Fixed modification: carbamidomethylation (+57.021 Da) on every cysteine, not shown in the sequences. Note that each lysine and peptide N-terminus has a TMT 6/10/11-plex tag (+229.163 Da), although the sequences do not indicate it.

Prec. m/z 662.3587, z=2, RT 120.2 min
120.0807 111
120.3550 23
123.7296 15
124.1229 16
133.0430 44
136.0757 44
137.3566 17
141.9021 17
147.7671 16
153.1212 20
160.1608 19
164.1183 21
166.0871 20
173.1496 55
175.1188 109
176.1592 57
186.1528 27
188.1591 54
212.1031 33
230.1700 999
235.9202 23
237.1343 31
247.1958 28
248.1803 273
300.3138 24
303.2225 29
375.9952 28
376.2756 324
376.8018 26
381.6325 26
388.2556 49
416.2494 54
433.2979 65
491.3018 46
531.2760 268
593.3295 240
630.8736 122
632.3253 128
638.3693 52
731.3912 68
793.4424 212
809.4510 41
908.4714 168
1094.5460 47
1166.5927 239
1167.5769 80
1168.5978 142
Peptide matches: {"WDTVCGK": "99%"}
Elemental formula: C53[13C]8H96N12[15N]2O16S; Intensity explained: 58%; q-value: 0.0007; Order not shown by the fragments: none
What each peak is: immonium C(cam) (133.0430), cleaved tag (230.1700), y1 (376.2756), a1 (388.2556), b1 (416.2494), y2 (433.2979), b2 (531.2760), y3 (593.3295), b3 (632.3253), b4 (731.3912), y5 (793.4424), y6 (908.4714)

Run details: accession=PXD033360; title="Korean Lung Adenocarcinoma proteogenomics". Sample species: Homo sapiens. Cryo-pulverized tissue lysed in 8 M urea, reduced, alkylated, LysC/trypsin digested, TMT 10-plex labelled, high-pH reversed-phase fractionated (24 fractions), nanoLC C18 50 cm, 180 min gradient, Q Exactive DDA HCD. Sample conditions: material: lung tissue; clinical group: never-smoker lung adenocarcinoma without EGFR or ALK alteration; extract: tryptic peptides, high-pH reversed-phase fraction, global proteome; fraction: 6. Proteins were proteolysed with trypsin. MS/MS on Q Exactive, fragmentation by HCD.